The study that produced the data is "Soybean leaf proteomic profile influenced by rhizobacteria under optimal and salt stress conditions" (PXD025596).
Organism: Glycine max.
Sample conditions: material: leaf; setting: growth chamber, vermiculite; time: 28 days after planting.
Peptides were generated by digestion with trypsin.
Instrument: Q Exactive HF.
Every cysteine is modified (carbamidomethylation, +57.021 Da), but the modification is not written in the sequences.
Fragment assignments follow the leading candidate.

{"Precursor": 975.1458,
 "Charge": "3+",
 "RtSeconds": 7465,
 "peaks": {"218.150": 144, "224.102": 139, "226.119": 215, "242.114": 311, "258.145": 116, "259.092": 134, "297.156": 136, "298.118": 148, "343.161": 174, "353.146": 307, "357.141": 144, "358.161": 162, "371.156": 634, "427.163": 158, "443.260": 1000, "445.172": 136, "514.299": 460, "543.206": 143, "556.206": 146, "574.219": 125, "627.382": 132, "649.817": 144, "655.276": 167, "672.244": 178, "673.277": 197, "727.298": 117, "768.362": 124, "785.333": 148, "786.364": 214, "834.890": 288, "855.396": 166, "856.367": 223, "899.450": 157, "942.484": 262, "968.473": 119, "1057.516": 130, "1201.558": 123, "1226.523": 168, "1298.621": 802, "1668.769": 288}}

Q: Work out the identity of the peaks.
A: [(218.150, "y2"), (224.102, "internal PGS-H2O"), (226.119, "internal PQ"), (242.114, "internal PGS"), (258.145, "internal SLG"), (259.092, "internal EE"), (297.156, "internal APQ"), (298.118, "b2-H2O"), (357.141, "internal PGSD"), (358.161, "internal EEV"), (371.156, "internal PGSE"), (427.163, "b3-H2O"), (443.260, "y4"), (445.172, "b3"), (514.299, "y5"), (543.206, "internal PGSDGE"), (556.206, "b4-H2O"), (574.219, "b4"), (627.382, "y6"), (649.817, "y13^2"), (655.276, "b5-H2O"), (673.277, "b5"), (768.362, "b6-H2O"), (786.364, "b6"), (834.890, "y17^2"), (899.450, "b7"), (942.484, "y9"), (968.473, "b8-H2O"), (1057.516, "y10"), (1201.558, "y12"), (1298.621, "y13"), (1668.769, "y17")]

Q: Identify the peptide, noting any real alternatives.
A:
1) EWEEVLLSLGVPGSEPGSDGEEIAPQAK	0.99